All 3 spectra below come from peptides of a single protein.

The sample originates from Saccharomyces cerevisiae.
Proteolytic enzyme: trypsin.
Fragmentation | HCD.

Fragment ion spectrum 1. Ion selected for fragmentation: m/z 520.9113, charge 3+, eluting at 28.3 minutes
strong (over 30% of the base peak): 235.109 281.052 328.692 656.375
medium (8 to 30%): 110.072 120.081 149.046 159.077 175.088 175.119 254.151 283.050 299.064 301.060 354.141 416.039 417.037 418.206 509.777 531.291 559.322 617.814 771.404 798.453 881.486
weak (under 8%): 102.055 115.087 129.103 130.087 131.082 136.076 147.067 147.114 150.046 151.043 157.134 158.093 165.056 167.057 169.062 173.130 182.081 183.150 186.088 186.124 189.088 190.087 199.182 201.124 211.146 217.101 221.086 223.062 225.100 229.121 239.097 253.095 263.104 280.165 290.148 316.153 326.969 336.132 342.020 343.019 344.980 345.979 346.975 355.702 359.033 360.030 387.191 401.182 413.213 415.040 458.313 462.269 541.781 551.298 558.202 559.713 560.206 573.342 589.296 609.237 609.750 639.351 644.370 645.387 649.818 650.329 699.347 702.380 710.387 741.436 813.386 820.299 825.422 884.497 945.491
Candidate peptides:
1) DFSEHM[Oxidation]GPILQDR - 99%
Fragment assignments:
- a(2), 235.11
- immonium F, 120.08
- immonium H, 110.07
- y(4), 531.29
- y(7), 798.45
- y(1), 175.12
- y(3), 418.21
- y(8)-CH4SO, 881.49
- int SEH, 354.14
- y(11)-CH4SO++, 617.81
- y(9)-CH4SO++, 509.78
- y(6), 741.44
- y(11)++, 649.82
- y(9)++, 541.78
- y(5), 644.37
- immonium E, 102.06
- int SEH-H2O, 336.13
- b(2), 263.10
- b(7), 820.30
- y(8), 945.49
- y(1)-NH3, 158.09
- y(3)-NH3, 401.18
- y(2), 290.15
Probable second peptide in the scan: ASLDPPSISR [z=2] - b(2) 159.08, b(4) 387.19, y(4) 462.27, y(5) 559.32, y(6) 656.38, y(7) 771.40

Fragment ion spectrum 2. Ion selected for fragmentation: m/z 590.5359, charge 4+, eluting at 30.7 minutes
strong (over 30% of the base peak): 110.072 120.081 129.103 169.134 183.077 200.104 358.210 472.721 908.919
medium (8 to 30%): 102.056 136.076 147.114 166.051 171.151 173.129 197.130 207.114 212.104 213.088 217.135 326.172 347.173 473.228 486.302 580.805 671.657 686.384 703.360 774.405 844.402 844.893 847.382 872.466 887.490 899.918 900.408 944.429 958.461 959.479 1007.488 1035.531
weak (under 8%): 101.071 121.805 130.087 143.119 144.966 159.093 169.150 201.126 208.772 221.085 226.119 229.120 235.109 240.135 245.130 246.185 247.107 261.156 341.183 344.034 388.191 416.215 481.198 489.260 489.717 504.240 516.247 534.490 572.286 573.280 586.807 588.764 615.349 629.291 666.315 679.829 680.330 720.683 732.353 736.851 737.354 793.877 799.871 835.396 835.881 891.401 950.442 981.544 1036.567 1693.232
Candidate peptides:
1) AQFPVETNNGEHYWAEKPNK - 99%
Fragment assignments:
- b(2), 200.10
- int PV-CO, 169.13
- b(2)-NH3, 183.08
- immonium F, 120.08
- y(3), 358.21
- y(15)++, 908.92
- y(1)-H2O, 129.10
- immonium H, 110.07
- int PV, 197.13
- immonium Y, 136.08
- y(17)+++, 671.66
- y(7), 872.47
- y(1), 147.11
- y(16)++, 958.46
- y(14)++, 844.40
- int PVE, 326.17
- y(6), 686.38
- int FP-CO, 217.14
- y(15)-NH3++, 900.41
- b(3), 347.17
- immonium E, 102.06
- y(15)-H2O++, 899.92
- y(8), 1035.53
- int PN, 212.10
- y(4), 486.30
- y(14)-NH3++, 835.88
- y(12)++ isotope, 737.35
- int VE, 229.12
- int FP, 245.13
- y(14)-H2O++, 835.40
- y(11)++ isotope, 680.33
- y(12)++, 736.85
- y(1)-NH3, 130.09
- y(13)++, 793.88
- y(9)++, 586.81
- y(5), 615.35
- y(11)++, 679.83
- int VE-CO, 201.13
- y(3)-NH3, 341.18
- y(18)+++, 720.68
- immonium W, 159.09
- y(2), 261.16
- immonium Q, 101.07

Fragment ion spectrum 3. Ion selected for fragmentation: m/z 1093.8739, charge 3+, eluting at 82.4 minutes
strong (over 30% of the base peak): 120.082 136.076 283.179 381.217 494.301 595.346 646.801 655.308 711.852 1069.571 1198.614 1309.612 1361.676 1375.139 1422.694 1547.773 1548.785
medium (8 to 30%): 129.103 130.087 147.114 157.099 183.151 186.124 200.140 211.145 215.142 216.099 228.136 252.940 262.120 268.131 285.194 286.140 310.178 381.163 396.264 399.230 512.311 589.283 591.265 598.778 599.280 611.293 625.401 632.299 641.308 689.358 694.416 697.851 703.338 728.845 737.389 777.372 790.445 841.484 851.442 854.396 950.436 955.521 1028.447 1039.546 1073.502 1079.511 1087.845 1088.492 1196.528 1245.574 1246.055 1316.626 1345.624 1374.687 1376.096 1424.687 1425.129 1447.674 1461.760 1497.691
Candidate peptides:
1) LPGKPEDNQDTNIFYSVYENNFVTIAYK - 99%
Fragment assignments:
- y(11), 1361.68
- b(12)++, 655.31
- y(3), 381.22
- y(5), 595.35
- b(13)++, 711.85
- immonium Y, 136.08
- y(10), 1198.61
- b(12)-NH3++, 646.80
- immonium F, 120.08
- b(12), 1309.61
- int PGK, 283.18
- y(13) isotope, 1548.79
- y(9), 1069.57
- b(13), 1422.69
- y(4), 494.30
- y(13), 1547.77
- y(1), 147.11
- y(8), 955.52
- y(1)-H2O, 129.10
- y(6), 694.42
- y(2), 310.18
- b(13)-NH3++, 703.34
- b(11)-H2O++, 589.28
- int TN, 216.10
- y(7), 841.48
- b(4), 396.26
- b(7), 737.39
- b(2), 211.15
- b(8), 851.44
- int TI, 215.14
- int GK, 186.12
- int NI-CO, 200.14
- int NF, 262.12
- a(2), 183.15
- int NI, 228.14
- y(1)-NH3, 130.09

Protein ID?
Carnitine O-acetyltransferase, mitochondrial (CAT2, P32796).

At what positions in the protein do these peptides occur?
AQFPVETNNGEHYWAEKPNK (35-54), DFSEHMGPILQDR (112-124), LPGKPEDNQDTNIFYSVYENNFVTIAYK (223-250).

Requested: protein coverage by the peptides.
9%, that is 61 of 670 residues.